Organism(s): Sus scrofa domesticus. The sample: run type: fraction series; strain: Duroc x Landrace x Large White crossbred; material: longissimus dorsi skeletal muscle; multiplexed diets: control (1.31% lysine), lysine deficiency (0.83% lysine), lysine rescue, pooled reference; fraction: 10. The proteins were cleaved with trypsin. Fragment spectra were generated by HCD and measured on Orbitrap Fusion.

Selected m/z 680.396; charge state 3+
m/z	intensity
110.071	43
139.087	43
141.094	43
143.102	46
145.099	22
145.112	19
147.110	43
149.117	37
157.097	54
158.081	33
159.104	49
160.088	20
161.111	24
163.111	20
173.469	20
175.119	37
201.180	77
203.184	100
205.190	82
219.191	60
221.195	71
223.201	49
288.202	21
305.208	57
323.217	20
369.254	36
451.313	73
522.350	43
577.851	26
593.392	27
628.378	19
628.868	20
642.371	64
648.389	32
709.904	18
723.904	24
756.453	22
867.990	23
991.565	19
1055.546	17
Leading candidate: [iTRAQ8plex]-K[iTRAQ8plex]TSTQEYAAK[iTRAQ8plex], very strong, 99%
Modified residues: an iTRAQ 8-plex tag on the N-terminus, an iTRAQ 8-plex tag on K1 and an iTRAQ 8-plex tag on K10 | Calculated mass: 2038.1827 Da | Matched intensity: 20% | Bond coverage: 6 of 9 | Measured neutral mass: 2038.166 Da | Order not fixed by the main ion series: T2-Q5
Peak labels:
369.254	b1^2
451.313	y1
522.350	y2
577.851	b5^2
593.392	y3
642.371	b6^2
723.904	b7^2
756.453	y4